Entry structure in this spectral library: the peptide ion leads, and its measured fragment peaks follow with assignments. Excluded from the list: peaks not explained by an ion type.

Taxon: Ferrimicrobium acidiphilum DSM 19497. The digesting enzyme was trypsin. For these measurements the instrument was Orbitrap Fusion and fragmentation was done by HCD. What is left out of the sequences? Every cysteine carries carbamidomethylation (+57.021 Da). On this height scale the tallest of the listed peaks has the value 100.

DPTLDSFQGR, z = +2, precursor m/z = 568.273
175.119: 2 "y1" / 185.092: 13 "a2" / 187.144: 6 "int TL-28" /
197.128: 3 "int TL-18" / 213.087: 12 "b2" / 215.138: 4 "int TL" /
232.141: 3 "y2" / 296.124: 21 "b3-18" / 314.135: 25 "b3" /
360.199: 7 "y3" / 409.209: 10 "b4-18" / 411.711: 3 "y7^2+" /
427.221: 5 "b4" / 453.229: 10 "y8-18^2+" / 507.268: 7 "y4" /
510.760: 19 "y9^2+" / 542.247: 8 "b5" / 559.268: 11 "precursor-18^2+" /
594.300: 31 "y5" / 629.283: 2 "b6" / 709.327: 100 "y6" /
822.413: 49 "y7" / 923.459: 40 "y8" / 1020.509: 2 "y9"
Certainty: confident

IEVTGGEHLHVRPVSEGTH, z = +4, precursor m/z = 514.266
156.077: 20 "y1" / 173.128: 9 "int VT-28" / 183.113: 3 "int VT-18" /
201.124: 15 "int VT" / 215.139: 46 "a2" / 229.118: 3 "int EV" /
243.134: 47 "b2" / 314.147: 3 "y3" / 342.203: 3 "b3" /
441.727: 2 "y8^2+" / 456.911: 3 "y12^3+" / 491.260: 4 "y9^2+" /
518.931: 5 "y14^3+" / 519.267: 5 "y14^3+ isotope" / 537.939: 38 "y15^3+" /
559.790: 13 "y10^2+" / 571.621: 100 "y16^3+" / 604.644: 95 "y17^3+" /
616.331: 8 "y11^2+" / 647.659: 27 "y18^3+" / 684.861: 14 "y12^2+" /
726.343: 4 "y7" / 749.384: 3 "y13^2+" / 777.892: 8 "y14^2+" /
778.398: 9 "y14^2+ isotope" / 797.405: 4 "y15-18^2+" / 797.897: 4 "y15-17^2+" /
806.404: 44 "y15^2+" / 806.907: 49 "y15^2+ isotope" / 847.920: 3 "y16-18^2+" /
856.928: 38 "y16^2+" / 1118.569: 3 "y10"
Certainty: confident